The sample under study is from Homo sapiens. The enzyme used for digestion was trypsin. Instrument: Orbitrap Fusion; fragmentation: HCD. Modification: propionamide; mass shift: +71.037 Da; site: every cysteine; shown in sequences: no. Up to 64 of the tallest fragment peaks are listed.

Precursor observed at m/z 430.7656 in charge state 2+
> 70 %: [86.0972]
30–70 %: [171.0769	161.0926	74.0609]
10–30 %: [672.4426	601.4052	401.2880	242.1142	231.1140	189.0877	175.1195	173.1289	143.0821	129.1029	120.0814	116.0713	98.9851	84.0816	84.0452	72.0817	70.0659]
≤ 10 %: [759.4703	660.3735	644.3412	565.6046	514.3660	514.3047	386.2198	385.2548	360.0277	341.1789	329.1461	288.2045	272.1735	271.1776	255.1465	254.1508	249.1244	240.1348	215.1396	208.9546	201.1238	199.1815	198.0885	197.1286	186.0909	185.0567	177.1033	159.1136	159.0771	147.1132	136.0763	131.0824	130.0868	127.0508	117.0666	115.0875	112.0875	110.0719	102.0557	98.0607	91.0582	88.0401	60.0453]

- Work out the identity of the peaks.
  175.1195 [y1 +R]; 288.2045 [y2 +L]; 401.2880 [y3 +I]; 601.4052 [y5 +SI]; 672.4426 [y6 +A]; 759.4703 [y7 +S]; 189.0877 [b2 +TS]; 271.1776 [y2-NH3]; 171.0769 [b2-H2O]; 242.1142 [b3-H2O]; 329.1461 [b4-H2O]; 74.0609 [a1]; 161.0926 [a2]; 131.0824 [SA-CO internal]; 159.0771 [SA internal]; 173.1289 [SI-CO internal]; 201.1238 [SI internal]; 60.0453 [immonium S]; 86.0972 [immonium L/I]; 112.0875 [immonium R-NH3]

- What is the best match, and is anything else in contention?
  1. TSASIILR, probability 99%